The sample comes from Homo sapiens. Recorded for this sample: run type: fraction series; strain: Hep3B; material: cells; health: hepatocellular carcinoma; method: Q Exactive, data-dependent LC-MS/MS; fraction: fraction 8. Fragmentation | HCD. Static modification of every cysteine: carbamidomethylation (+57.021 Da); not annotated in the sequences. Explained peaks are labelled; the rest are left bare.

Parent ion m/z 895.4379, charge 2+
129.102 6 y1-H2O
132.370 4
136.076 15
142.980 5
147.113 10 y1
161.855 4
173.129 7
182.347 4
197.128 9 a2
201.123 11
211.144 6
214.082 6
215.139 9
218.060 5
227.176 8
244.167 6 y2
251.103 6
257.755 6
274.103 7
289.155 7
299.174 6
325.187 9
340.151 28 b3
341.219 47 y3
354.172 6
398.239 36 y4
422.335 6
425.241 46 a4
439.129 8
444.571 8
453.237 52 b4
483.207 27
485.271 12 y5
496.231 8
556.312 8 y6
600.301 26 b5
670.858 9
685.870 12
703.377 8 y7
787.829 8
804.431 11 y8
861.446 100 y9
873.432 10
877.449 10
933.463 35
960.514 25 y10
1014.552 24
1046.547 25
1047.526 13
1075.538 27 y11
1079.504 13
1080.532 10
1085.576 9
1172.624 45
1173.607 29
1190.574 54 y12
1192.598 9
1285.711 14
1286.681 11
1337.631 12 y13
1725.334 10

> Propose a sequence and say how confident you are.
1) (-17.03)-QLDLFDDVGTFASGPPK, 0.99